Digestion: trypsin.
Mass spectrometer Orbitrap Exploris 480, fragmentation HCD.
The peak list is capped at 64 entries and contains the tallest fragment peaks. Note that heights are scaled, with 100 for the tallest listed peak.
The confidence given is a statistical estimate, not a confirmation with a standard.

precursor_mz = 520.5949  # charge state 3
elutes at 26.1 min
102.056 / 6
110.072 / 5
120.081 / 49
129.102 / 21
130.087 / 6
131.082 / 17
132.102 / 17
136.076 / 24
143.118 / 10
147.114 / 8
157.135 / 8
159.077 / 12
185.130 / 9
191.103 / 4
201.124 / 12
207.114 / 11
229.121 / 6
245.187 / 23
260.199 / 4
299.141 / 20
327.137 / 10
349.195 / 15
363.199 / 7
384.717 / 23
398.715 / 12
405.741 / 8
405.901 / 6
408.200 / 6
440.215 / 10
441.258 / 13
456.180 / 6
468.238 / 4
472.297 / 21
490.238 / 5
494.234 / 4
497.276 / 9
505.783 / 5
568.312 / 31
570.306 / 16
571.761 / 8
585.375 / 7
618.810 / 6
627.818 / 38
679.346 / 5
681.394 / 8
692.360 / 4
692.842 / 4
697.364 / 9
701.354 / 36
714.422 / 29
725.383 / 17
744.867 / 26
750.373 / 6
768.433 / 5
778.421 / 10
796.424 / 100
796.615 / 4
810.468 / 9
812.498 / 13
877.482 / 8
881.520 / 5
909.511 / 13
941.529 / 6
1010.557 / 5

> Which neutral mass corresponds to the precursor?
Mass (neutral) 1558.763 Da, computed as (m/z − 1.00728) × 3.

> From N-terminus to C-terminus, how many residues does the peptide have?
A total of 13 residues.

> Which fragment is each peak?
147.11 -> y1 +K, 260.20 -> y2 +L, 810.47 -> y6, 405.74 -> y6 2+, 881.52 -> y7 +A, 441.26 -> y7 2+, 1010.56 -> y8 +E, 505.78 -> y8 2+, 570.31 -> y9 2+ +E, 627.82 -> y10 2+ +D, 701.35 -> y11 2+ +F, 744.87 -> y12 2+ +S, 159.08 -> b2 +AS, 129.10 -> y1-H2O, 130.09 -> y1-NH3, 497.28 -> y8-NH3 2+, 618.81 -> y10-H2O 2+, 692.84 -> y11-NH3 2+, 131.08 -> a2, 102.06 -> imm E, 110.07 -> imm H, 120.08 -> imm F

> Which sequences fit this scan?
ASFDEEAHRWALK
Conf.: 0.99

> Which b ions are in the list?
b2.

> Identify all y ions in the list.
y1, y2, y6, y7, y8, y9, y10, y11 and y12.

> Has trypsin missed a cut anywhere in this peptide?
n = 1; after R9.